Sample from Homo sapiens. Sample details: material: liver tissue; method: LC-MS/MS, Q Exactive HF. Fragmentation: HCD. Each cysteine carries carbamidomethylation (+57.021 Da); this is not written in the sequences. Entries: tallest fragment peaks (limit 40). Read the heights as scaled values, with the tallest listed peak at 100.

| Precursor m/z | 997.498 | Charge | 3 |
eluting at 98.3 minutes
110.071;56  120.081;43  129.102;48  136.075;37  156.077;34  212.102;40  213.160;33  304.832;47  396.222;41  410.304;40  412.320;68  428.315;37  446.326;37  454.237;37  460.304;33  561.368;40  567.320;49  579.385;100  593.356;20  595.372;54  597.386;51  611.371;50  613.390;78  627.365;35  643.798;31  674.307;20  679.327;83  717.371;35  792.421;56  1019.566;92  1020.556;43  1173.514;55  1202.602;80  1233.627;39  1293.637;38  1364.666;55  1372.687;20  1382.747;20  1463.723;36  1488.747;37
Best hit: LVNSVAGCADDALAGLVACNPNLQLLQGH
Chance of being right: 0.90
Elemental formula: C126H208N38O42S2
Share of listed intensity explained: 28%
Backbone bonds with an ion: 9 of 28
Fragment annotation: {"y9": 1019.566, "immonium H": 110.071, "b12": 1173.514, "y12": 1364.666, "y5": 567.320, "b4-H2O": 396.222, "y11": 1293.637, "y4": 454.237, "y13": 1463.723, "y1": 156.077, "b2": 213.160}